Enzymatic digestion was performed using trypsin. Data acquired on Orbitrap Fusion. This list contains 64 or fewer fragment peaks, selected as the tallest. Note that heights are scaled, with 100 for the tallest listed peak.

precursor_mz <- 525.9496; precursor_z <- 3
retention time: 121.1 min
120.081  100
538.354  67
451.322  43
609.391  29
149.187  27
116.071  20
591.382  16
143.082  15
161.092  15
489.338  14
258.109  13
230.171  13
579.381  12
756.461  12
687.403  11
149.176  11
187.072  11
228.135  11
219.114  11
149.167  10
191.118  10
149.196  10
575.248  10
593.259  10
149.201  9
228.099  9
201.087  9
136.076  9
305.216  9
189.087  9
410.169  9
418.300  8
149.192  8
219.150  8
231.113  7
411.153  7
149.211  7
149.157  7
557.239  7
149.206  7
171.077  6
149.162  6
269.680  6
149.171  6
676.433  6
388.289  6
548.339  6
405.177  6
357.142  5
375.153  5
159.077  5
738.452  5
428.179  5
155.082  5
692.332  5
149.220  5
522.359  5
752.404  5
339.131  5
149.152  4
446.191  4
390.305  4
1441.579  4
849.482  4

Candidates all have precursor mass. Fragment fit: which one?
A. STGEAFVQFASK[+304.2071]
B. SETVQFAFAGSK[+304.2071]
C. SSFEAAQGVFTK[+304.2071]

Which one? A, STGEAFVQFASK[+304.2071].

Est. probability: 99%
Marked peaks:
120.08,imm(F)
538.35,y2
451.32,y1
609.39,y3
591.38,y3-18
161.09,a2
258.11,int GEA
756.46,y4
187.07,int GE
228.14,int VQ
219.11,int AF
191.12,int AF-28
575.25,b6-18
593.26,b6
228.10,b3-18
201.09,int EA
305.22,whole tag
189.09,b2
171.08,b2-18
269.68,y2^2
405.18,int GEAF
357.14,b4-18
375.15,b4
159.08,int TG
738.45,y4-18
428.18,b5-18
692.33,b7
446.19,b5